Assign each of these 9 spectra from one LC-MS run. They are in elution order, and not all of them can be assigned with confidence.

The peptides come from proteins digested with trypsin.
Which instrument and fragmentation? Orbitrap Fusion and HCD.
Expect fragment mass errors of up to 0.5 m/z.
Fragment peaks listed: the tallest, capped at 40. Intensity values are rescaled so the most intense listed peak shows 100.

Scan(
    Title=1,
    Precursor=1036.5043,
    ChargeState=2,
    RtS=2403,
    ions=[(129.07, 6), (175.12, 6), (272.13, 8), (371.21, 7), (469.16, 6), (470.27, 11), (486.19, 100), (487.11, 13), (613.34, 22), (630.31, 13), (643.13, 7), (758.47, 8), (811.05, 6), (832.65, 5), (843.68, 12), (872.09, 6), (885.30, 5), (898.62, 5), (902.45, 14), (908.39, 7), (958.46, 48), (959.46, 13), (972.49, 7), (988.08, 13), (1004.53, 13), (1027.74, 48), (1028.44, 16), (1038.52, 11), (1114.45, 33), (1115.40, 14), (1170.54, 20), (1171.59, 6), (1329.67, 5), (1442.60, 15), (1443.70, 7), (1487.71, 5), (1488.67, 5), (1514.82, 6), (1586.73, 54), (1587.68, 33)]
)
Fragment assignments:
m/z 630.31: y6
m/z 958.46: y9 +SQI
m/z 1170.54: y11 +PD
m/z 1586.73: y15
m/z 272.13: b2 +RD
m/z 371.21: b3 +V
m/z 486.19: b4 +N[Deamidated]
m/z 902.45: b8
m/z 1114.45: b10 +PD
m/z 1329.67: b12 +SQ
m/z 1442.60: b13 +I
m/z 613.34: y6-NH3
m/z 469.16: b4-NH3
m/z 885.30: b8-NH3
m/z 129.07: a1
m/z 1027.74: parent-H2O^2
m/z 1028.44: parent-NH3^2
m/z 487.11: b4 isotope
m/z 959.46: y9 isotope
m/z 1115.40: b10 isotope
m/z 1171.59: y11 isotope
m/z 1443.70: b13 isotope
m/z 1587.68: y15 isotope
Sequences that fit:
* RDVN[Deamidated]TVSEPDSQIPPGFRG: 90%
Precursor mass error: -1.4 ppm | Order taken from the database: R1-D2, T5-E8, P9-D10, S11-Q12, P14-G19

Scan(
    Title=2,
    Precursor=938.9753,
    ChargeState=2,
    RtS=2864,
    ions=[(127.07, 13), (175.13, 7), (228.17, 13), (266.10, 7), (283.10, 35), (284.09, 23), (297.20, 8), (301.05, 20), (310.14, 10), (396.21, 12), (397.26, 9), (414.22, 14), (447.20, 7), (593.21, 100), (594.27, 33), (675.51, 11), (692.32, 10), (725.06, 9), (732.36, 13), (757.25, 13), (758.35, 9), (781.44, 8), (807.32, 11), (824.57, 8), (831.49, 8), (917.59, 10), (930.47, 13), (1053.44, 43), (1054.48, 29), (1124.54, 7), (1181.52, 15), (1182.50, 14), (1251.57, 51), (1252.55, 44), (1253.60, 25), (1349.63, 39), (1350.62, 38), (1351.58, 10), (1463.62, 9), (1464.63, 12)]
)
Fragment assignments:
m/z 310.14: y2 +YK
m/z 593.21: y5 +PGE
m/z 692.32: y6 +V
m/z 1053.44: y9 +PTY
m/z 1124.54: y10 +A
m/z 1181.52: y11 +G
m/z 1252.55: y12 +A
m/z 1349.63: y13 +P
m/z 675.51: y13^2
m/z 1463.62: y14 +N
m/z 732.36: y14^2
m/z 301.05: b2 +EK[Carbamyl]
m/z 414.22: b3 +I
m/z 283.10: b2-H2O
m/z 396.21: b3-H2O
m/z 807.32: b8-NH3
m/z 594.27: y5 isotope
m/z 1054.48: y9 isotope
m/z 1253.60: y12 isotope
m/z 1350.62: y13 isotope
Sequences that fit:
* EK[Carbamyl]INPAGAPTYVPGEYK: 90%
Precursor mass error: -0.3 ppm | Order taken from the database: E1-K2, P9-Y11, P13-E15, Y16-K17

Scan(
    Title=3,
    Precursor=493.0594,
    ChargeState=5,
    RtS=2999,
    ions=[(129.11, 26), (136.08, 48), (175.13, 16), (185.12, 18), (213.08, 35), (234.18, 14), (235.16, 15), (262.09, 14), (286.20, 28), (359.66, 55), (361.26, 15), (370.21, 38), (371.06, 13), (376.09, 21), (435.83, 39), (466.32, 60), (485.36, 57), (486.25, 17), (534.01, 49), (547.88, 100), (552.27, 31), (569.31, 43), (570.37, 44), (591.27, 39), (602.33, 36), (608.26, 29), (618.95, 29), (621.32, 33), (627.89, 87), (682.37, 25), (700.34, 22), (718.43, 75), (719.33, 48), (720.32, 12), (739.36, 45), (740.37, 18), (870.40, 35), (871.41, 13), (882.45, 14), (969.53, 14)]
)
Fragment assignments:
m/z 602.33: y5
m/z 739.36: y6 +H
m/z 370.21: y6^2
m/z 870.40: y7 +M
m/z 969.53: y8 +V
m/z 485.36: y8^2
m/z 570.37: y10^2 +GL
m/z 627.89: y11^2 +D
m/z 591.27: b5
m/z 466.32: b8^2 +KPD
m/z 547.88: b9^2 +Y
m/z 129.11: a1 or y1-H2O
m/z 136.08: immonium Y
m/z 740.37: y6 isotope
m/z 871.41: y7 isotope
Sequences that fit:
* RDATFKPDYLDGLVMHVEK[Acetyl]GK: 75%
* RDATFKPDYLDGLVMHVEKGK[Acetyl]: 5%
* anything else: 20%

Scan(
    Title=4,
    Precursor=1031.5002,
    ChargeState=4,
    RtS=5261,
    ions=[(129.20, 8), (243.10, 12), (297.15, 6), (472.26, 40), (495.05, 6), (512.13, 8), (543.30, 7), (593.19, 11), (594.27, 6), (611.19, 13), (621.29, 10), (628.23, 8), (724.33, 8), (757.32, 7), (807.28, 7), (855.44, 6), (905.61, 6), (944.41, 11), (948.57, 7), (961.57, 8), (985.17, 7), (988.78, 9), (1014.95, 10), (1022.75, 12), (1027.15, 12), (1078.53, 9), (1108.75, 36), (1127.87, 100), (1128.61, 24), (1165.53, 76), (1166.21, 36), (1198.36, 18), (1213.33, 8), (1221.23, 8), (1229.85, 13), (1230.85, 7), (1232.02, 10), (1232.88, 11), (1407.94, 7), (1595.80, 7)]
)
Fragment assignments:
m/z 621.29: y7
m/z 807.28: y9 +AD
m/z 944.41: y10 +H
m/z 1014.95: y19^2
m/z 1078.53: y20^2 +K
m/z 757.32: y21^3 +L
m/z 1221.23: y23^2 +GD
m/z 1108.75: y30^3
m/z 1127.87: y31^3 +G
m/z 1165.53: y32^3 +I
m/z 1232.02: y34^3 +TV
m/z 243.10: b3 +ANG
m/z 628.23: b7
m/z 129.20: y1-H2O
m/z 297.15: b4-NH3
m/z 512.13: b6-NH3
m/z 611.19: b7-NH3
m/z 724.33: b8-NH3
m/z 1198.36: y33^3 or b23-H2O^2
Sequences that fit:
* ANGANTVIGPLNWDEKGDLKGFDFGVFQWHADGSSTAAK at M+2: 50%
* AN[Deamidated]GANTVIGPLNWDEKGDLKGFDFGVFQWHADGSSTAAK at M+1: 15%
* ANGANTVIGPLN[Deamidated]WDEKGDLKGFDFGVFQWHADGSSTAAK at M+1: 10%
* ANGANTVIGPLNWDEKGDLKGFDFGVFQ[Deamidated]WHADGSSTAAK at M+1: 10%
* anything else: 15%

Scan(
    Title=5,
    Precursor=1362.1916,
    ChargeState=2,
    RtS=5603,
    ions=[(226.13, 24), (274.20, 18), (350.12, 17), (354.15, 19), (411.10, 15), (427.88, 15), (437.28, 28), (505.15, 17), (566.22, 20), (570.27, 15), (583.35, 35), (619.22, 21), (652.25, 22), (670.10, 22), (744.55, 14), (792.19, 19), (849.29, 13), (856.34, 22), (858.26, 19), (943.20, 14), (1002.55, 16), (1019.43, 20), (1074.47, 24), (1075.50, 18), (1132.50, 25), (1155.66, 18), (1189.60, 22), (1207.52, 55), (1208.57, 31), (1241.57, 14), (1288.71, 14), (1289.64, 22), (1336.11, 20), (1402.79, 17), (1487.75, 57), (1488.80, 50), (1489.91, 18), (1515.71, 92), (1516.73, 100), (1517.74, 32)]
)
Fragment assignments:
m/z 1207.52: y10
m/z 858.26: b8
m/z 1189.60: b11 +PSF
m/z 1288.71: b12 +V
m/z 1402.79: b13 +N
m/z 1515.71: b14 +I
m/z 1516.73: y13-NH3
m/z 1208.57: y10 isotope
m/z 1517.74: y13-NH3 isotope
Sequences that fit:
* FVSVGPRDPSFVNIPQQTQSWYLG at M+1: 60%
* anything else: 40%

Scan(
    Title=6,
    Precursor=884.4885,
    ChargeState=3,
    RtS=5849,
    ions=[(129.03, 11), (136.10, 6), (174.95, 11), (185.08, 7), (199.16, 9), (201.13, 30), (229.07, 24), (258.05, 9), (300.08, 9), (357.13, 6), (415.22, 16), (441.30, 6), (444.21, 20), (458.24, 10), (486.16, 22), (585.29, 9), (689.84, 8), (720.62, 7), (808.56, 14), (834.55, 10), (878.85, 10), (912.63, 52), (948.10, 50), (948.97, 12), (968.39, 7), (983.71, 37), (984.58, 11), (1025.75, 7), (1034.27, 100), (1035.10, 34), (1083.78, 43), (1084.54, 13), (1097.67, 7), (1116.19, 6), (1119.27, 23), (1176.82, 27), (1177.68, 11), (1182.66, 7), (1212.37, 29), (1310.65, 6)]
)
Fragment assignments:
m/z 174.95: y1 +R
m/z 444.21: y4 +GVL
m/z 720.62: y13^2
m/z 834.55: y15^2 +EV
m/z 912.63: y17^2 +GV
m/z 948.10: y18^2 +A
m/z 983.71: y19^2 +A
m/z 1034.27: y20^2 +T
m/z 689.84: y20^3
m/z 1083.78: y21^2 +V
m/z 1119.27: y22^2 +A
m/z 1176.82: y23^2 +D
m/z 808.56: y24^3 +A
m/z 229.07: b2 +DI
m/z 300.08: b3 +A
m/z 415.22: b4 +D
m/z 486.16: b5 +A
m/z 585.29: b6 +V
m/z 1182.66: b24^2
m/z 201.13: a2
m/z 458.24: a5
m/z 1212.37: y24^2 or b13
m/z 878.85: parent-H2O^3
Sequences that fit:
* DIADAVTAAGVEVAKSEVRLPN[Deamidated]GVLR: 90%
Precursor mass error: +5.5 ppm | Order taken from the database: D1-I2, G10-V11, E12-V13, A14-N22, G23-V24

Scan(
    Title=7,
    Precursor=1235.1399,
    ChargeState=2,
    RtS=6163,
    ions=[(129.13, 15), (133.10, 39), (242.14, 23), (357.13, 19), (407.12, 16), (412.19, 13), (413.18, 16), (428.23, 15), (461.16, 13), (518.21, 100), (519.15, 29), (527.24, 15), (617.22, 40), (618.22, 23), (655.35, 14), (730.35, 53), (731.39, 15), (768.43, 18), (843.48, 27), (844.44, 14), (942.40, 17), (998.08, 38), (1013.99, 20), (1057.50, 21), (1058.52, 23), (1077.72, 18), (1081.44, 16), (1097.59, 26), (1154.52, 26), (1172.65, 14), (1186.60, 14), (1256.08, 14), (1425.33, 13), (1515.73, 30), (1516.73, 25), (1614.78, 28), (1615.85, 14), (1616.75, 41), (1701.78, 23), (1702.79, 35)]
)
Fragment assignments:
m/z 461.16: y4
m/z 518.21: y5 +G
m/z 617.22: y6 +V
m/z 730.35: y7 +L
m/z 843.48: y8 +I
m/z 942.40: y9 +V
m/z 1057.50: y10 +D
m/z 1172.65: y11 +D
m/z 1515.73: y14 +S[Formyl]DI
m/z 1614.78: y15 +V
m/z 1701.78: y16 +S
m/z 412.19: b4
m/z 527.24: b5 +D
m/z 655.35: b7 +AG
m/z 768.43: b8 +L
m/z 1154.52: y11-H2O
m/z 519.15: y5 isotope
m/z 731.39: y7 isotope
m/z 844.44: y8 isotope
m/z 1516.73: y14 isotope
m/z 1615.85: y15 isotope
Sequences that fit:
* VALQDAGLSVS[Formyl]DIDDVILVGGQTR: 85%
* anything else: 15%
Precursor mass error: -4.3 ppm | Order taken from the database: V1-Q4, A6-G7, S11-I13, G21-R24

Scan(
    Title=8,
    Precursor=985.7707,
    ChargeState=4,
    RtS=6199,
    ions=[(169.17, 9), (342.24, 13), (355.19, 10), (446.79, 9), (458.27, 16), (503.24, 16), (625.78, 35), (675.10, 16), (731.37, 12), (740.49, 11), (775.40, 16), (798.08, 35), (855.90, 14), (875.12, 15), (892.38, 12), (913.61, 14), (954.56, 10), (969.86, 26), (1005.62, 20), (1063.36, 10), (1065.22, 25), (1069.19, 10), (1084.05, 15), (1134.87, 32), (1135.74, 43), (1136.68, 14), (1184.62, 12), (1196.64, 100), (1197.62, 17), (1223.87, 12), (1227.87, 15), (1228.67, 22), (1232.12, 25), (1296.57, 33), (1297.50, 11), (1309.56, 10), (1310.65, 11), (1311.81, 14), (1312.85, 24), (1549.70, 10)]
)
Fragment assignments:
m/z 458.27: y4
m/z 855.90: y14^2
m/z 913.61: y15^2 +D
m/z 969.86: y16^2 +I
m/z 1084.05: y18^2 +EV
m/z 1196.64: y20^2 +PQ
m/z 798.08: y20^3
m/z 1232.12: y21^2 +A
m/z 1296.57: y22^2 +E
m/z 503.24: b8^2
m/z 1135.74: b9 +M
m/z 625.78: b10^2 +N
m/z 675.10: b11^2 +V
m/z 1227.87: b21-H2O^2
m/z 775.40: b6-NH3 or b13^2
m/z 1136.68: b9 isotope
Sequences that fit:
* LHK[Trimethyl]AHYVLMNVEAPQEVIDELETTFRFNDAVIR: 35%
* anything else: 65%

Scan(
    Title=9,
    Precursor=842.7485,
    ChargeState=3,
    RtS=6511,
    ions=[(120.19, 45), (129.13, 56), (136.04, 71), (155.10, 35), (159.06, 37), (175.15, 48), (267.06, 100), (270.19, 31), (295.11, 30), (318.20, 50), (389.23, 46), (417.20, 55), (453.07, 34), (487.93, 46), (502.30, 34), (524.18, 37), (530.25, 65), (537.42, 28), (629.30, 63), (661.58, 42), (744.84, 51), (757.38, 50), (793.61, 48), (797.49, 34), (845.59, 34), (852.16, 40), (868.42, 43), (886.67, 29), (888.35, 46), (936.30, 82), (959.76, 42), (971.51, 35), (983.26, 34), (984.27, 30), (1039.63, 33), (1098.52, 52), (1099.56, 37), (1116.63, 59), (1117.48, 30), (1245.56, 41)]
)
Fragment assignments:
m/z 175.15: y1 +R
m/z 524.18: y4 +HLV
m/z 797.49: y6 +SW
m/z 868.42: y7 +A
m/z 1098.52: y9 +N[Deamidated]D
m/z 1245.56: y10 +M[Oxidation]
m/z 852.16: y14^2
m/z 1039.63: y17^2 +YVL
m/z 1116.63: y19^2 +PG
m/z 744.84: y19^3
m/z 295.11: b2 +FF
m/z 267.06: a2
m/z 120.19: immonium F
m/z 136.04: immonium Y
m/z 159.06: immonium W
m/z 1099.56: y9 isotope
Sequences that fit:
* FFPGYVLVQMVM[Oxidation]N[Deamidated]DASWHLVR: 85%
* FFPGYVLVQM[Oxidation]VMN[Deamidated]DASWHLVR: 10%
Precursor mass error: +0.0 ppm | Order taken from the database: P3-G4, Y5-L7, V8-V11, N13-D14, S16-W17, H18-V20